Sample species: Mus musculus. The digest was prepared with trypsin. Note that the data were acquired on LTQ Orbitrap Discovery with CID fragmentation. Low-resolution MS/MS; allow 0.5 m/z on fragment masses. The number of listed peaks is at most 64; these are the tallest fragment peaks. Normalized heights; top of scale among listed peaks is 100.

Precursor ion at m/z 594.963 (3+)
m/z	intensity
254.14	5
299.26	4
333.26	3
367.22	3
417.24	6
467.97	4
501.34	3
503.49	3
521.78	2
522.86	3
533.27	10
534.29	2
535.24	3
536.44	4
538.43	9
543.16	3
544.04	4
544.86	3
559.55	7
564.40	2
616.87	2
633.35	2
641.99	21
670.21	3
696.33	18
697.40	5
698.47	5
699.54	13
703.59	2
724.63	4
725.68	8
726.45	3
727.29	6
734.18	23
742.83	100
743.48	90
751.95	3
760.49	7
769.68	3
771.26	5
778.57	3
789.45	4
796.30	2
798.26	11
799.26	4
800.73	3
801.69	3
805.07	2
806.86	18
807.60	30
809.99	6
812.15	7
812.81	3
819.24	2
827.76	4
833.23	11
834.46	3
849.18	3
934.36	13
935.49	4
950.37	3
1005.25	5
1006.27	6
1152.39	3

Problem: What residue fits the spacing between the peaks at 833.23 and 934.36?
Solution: The residue matching the gap of 101.13 is threonine (T), residue mass 101.05.

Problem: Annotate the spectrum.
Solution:
333.26: y3 +SVK
533.27: y5 +AE
696.33: y6 +Y
833.23: y7 +H
934.36: y8 +T
641.99: y11++ +NYA
699.54: y12++ +D
742.83: y13++ +S
806.86: y14++ +K
538.43: y14+++
299.26: b2 +(cam)-LK
501.34: b4 +SD
849.18: b7 +NYA
950.37: b8 +T
734.18: y13-H2O++ or y13-NH3++
798.26: y14-NH3++ or y14-H2O++
534.29: y5 isotope
697.40: y6 isotope
935.49: y8 isotope

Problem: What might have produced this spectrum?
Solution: (cam)-LKSDNYATHYAESVK (prob. 85%)

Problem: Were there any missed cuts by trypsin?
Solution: The missed-cleavage count is 1, with no cut after K2.

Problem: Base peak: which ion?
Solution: m/z 742.83 represents y13++, namely the last 13 residues (SDNYATHYAESVK), charge 2+.

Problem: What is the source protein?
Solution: Immmunoglobulin heavy chain variable region (U5JE43), residues 52 to 66; the same sequence is also encoded elsewhere (other genes: 1).